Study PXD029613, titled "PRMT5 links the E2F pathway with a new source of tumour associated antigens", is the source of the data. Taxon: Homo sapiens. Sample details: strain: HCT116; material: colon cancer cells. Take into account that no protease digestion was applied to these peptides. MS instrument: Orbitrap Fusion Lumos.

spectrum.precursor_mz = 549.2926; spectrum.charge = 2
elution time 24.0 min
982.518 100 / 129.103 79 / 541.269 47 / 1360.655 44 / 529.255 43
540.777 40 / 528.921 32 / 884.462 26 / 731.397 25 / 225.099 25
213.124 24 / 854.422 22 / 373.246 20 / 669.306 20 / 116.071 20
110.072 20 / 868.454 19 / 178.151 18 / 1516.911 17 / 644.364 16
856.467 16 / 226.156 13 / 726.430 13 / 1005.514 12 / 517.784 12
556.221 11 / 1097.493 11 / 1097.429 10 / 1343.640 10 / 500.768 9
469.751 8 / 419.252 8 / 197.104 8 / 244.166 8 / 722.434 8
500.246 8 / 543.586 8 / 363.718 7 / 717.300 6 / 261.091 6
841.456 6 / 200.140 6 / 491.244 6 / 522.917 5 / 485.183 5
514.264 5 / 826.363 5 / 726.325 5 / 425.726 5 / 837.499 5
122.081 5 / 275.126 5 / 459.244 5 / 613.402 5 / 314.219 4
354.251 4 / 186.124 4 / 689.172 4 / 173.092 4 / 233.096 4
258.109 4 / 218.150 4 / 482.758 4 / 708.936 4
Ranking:
* MESHAIGKKP	0.99
Modifications: none; Matched intensity: 32%; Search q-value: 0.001; Protein match: snRNA-activating protein complex subunit 3 (SNAPC3, Q92966); Residues: 159-168; Precursor neutral mass: 1096.571 Da; Residues the ladder does not order: M1-E2, S3-H4
Identified fragments: 116.071 y1, 244.166 y2, 613.402 y6, 837.499 y8, 419.252 y8(2+), 261.091 b2, 485.183 b4, 556.221 b5, 669.306 b6, 726.325 b7, 854.422 b8, 982.518 b9, 226.156 y2-18, 354.251 y3-18, 482.758 b9-18(2+), 233.096 a2, 540.777 parent-17(2+), 314.219 int GKK, 110.072 Imm-H